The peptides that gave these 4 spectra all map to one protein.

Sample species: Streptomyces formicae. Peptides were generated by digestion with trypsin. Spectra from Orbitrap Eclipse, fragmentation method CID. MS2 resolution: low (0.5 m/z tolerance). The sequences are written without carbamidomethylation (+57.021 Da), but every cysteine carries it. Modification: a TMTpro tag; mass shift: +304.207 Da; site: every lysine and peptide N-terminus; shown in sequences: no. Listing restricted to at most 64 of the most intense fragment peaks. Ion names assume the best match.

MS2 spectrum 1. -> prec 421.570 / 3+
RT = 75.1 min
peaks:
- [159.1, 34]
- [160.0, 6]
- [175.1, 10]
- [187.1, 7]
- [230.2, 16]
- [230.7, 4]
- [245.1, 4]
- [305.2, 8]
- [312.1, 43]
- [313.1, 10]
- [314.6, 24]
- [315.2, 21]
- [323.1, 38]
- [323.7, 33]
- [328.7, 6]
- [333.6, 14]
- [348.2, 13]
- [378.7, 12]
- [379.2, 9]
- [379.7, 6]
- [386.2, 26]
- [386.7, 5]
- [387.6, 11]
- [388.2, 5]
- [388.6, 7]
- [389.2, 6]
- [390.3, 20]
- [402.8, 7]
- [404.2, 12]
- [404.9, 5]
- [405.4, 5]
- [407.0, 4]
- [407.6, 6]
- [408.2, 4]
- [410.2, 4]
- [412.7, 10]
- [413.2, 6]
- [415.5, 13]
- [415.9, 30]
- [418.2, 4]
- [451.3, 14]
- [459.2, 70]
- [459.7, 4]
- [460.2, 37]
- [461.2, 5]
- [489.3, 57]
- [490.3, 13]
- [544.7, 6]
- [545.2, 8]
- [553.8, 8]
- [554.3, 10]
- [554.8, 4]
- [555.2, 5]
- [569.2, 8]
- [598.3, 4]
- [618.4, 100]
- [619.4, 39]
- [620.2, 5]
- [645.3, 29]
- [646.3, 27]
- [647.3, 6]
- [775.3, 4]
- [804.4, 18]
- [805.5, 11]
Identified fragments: 159.1 immonium W, 175.1 y1, 230.2 y3^2, 312.1 y2, 323.1 y4^2, 378.7 y5-H2O^2, 387.6 y5^2, 390.3 a1, 402.8 b4^2, 415.9 precursor-H2O^3, 418.2 b1, 459.2 y3, 489.3 b2, 490.3 b2 M+1, 545.2 b6^2, 618.4 b3, 619.4 b3 M+1, 645.3 y4, 804.4 b4, 805.5 b4 M+1
Top candidate: LAEWFHR
Confidence: very strong

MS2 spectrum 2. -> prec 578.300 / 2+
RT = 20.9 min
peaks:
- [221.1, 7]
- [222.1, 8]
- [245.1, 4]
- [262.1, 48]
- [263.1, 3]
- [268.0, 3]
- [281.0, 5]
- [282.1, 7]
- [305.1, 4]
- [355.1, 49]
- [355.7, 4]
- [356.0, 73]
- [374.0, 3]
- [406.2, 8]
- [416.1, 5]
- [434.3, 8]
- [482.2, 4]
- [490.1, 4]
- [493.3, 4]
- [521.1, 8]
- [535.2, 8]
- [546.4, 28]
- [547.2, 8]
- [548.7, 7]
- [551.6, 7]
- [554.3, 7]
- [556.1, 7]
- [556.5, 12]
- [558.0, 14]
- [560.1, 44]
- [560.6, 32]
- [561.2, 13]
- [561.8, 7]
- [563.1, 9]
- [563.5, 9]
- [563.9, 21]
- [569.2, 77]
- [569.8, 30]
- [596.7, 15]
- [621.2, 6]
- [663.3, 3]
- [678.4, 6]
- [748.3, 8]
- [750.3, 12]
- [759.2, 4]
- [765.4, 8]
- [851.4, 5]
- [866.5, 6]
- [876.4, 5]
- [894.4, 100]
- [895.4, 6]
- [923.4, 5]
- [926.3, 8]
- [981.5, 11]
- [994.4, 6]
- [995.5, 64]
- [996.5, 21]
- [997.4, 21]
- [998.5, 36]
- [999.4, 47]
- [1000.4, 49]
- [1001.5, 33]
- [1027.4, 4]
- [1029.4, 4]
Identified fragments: 245.1 y2-NH3, 262.1 y2, 406.2 b1, 493.3 b2, 535.2 y5, 569.2 precursor-H2O^2, 621.2 b3, 663.3 y6, 678.4 b4, 748.3 b5-NH3, 750.3 y7, 765.4 b5, 866.5 a6, 876.4 b6-H2O, 894.4 b6, 895.4 b6 M+1, 981.5 b7
Top candidate: TSQGSESR
Confidence: very strong

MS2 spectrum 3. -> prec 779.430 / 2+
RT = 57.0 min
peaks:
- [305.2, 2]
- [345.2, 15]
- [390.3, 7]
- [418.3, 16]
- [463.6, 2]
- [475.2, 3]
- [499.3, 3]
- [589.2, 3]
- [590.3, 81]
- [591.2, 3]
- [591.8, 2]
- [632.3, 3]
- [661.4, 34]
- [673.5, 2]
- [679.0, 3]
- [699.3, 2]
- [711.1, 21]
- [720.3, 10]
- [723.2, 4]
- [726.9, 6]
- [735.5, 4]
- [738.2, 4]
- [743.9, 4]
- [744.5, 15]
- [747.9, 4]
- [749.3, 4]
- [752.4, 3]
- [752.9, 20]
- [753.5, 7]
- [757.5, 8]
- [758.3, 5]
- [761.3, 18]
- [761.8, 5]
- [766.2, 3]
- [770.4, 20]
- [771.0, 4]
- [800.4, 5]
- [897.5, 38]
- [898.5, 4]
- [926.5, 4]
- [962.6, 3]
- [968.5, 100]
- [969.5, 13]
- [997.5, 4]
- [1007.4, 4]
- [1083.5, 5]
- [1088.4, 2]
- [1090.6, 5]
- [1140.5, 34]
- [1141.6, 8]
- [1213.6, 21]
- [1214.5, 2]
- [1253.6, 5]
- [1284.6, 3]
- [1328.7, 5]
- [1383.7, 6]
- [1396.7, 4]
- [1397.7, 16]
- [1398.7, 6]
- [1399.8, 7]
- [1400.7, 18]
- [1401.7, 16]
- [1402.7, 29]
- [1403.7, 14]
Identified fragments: 345.2 y3, 390.3 a1, 418.3 b1, 475.2 b2, 590.3 b3, 591.2 b3 M+1, 632.3 y6, 661.4 b4, 770.4 precursor-H2O^2, 800.4 y8, 897.5 y9, 926.5 b7, 968.5 y10, 969.5 y10 M+1, 997.5 b8, 1083.5 y11, 1140.5 y12, 1141.6 y12 M+1, 1213.6 b10, 1214.5 b10 M+1, 1284.6 b11, 1383.7 b12
Top candidate: LGDAPPAATDAVR
Confidence: very strong

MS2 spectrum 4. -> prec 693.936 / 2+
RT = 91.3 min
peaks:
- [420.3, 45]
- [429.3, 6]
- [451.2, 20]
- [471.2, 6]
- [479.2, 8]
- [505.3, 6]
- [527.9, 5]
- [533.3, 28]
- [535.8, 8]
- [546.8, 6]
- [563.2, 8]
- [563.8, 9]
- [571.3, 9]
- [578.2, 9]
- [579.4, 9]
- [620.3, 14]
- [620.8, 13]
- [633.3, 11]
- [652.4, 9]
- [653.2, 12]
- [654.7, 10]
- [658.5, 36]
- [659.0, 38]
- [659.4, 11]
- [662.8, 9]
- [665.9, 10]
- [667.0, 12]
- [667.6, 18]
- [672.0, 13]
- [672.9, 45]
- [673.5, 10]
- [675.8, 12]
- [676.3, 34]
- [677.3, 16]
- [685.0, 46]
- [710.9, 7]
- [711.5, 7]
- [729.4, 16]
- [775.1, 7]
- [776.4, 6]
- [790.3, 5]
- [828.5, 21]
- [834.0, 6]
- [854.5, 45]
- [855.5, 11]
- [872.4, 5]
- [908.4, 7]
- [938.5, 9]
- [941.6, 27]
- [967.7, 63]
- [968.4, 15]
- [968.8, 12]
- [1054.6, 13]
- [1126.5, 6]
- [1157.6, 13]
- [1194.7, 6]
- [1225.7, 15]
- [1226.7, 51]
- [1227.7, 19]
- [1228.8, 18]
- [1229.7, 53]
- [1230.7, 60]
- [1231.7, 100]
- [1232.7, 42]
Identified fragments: 420.3 b1, 429.3 y4-NH3, 505.3 a2, 533.3 b2, 658.5 y6, 685.0 precursor-H2O^2, 711.5 b4-H2O, 729.4 b4, 828.5 b5, 854.5 y8, 855.5 y8 M+1, 941.6 b6, 967.7 y9, 1054.6 b7, 1194.7 b9-H2O
Top candidate: DLPVVLLTGR
Confidence: very strong

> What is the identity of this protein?
Uncharacterized protein (KY5_6372, A0A291QHV7).

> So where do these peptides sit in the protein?
DLPVVLLTGR (41-50), LAEWFHR (232-238), LGDAPPAATDAVR (315-327), TSQGSESR (519-526).

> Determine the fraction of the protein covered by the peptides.
The sequence coverage is 38 of 693 residues, equal to 5%.